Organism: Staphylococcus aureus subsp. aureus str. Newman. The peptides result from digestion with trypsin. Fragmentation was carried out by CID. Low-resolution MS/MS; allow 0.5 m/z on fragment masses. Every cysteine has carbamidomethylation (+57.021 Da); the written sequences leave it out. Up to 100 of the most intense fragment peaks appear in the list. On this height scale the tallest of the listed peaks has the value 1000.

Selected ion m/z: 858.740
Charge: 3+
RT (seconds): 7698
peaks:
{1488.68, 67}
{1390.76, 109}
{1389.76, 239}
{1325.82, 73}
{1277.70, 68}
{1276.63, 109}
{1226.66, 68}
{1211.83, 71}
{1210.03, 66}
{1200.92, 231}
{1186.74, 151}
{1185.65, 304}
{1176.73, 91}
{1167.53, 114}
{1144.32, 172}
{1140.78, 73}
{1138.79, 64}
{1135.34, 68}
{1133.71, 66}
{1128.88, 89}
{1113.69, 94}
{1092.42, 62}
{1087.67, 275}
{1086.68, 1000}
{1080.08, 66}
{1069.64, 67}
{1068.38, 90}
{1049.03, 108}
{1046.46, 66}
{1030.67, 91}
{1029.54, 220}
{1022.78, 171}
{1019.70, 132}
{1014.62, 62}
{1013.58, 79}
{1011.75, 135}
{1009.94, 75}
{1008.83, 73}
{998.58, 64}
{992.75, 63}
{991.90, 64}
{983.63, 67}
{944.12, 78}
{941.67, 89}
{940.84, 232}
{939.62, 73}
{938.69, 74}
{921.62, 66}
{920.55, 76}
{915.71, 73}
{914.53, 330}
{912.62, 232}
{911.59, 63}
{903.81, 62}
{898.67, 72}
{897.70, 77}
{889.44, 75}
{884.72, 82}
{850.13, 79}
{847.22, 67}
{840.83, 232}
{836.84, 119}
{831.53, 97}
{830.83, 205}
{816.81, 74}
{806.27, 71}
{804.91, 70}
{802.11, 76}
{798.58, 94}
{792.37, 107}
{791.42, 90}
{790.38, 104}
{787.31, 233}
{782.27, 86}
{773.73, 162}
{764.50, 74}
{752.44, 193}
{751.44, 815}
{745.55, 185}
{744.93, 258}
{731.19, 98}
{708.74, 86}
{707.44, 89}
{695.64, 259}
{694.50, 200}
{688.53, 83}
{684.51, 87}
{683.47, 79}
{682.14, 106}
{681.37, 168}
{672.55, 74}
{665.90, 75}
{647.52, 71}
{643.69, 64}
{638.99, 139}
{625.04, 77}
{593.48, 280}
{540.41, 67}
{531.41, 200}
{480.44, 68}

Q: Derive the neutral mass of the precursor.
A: Mass (neutral) 2573.198 Da, computed as (m/z − 1.00728) × 3.

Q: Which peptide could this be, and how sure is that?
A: YSDILDKYDYIVGDYGYDQLR
ID confidence: 0.99

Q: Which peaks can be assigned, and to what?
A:
ion	m/z
y4	531.41
y5	694.50
y6	751.44
y7	914.53
y8	1029.54
y9	1086.68
y10	1185.65
y10^2	593.48
b6	707.44
b8	998.58
b9	1113.69
b10	1276.63
b10^2	638.99
b11	1389.76
b11^2	695.64
b12^2	744.93
b13^2	773.73
b14^2	830.83
b15^2	912.62
b17^2	1022.78
b18^2	1080.08
b19^2	1144.32
b20^2	1200.92
y6 M+1	752.44
y7 M+1	915.71
y8 M+1	1030.67
y9 M+1	1087.67
y10 M+1	1186.74
b10 M+1	1277.70
b11 M+1	1390.76

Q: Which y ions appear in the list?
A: y4, y5, y6, y7, y8, y9 and y10.

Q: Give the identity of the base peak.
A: m/z 1086.68, ion y9, the last 9 residues (GDYGYDQLR), charge 1+.

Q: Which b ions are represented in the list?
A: b6, b8, b9, b10, b11, b12, b13, b14, b15, b17, b18, b19 and b20.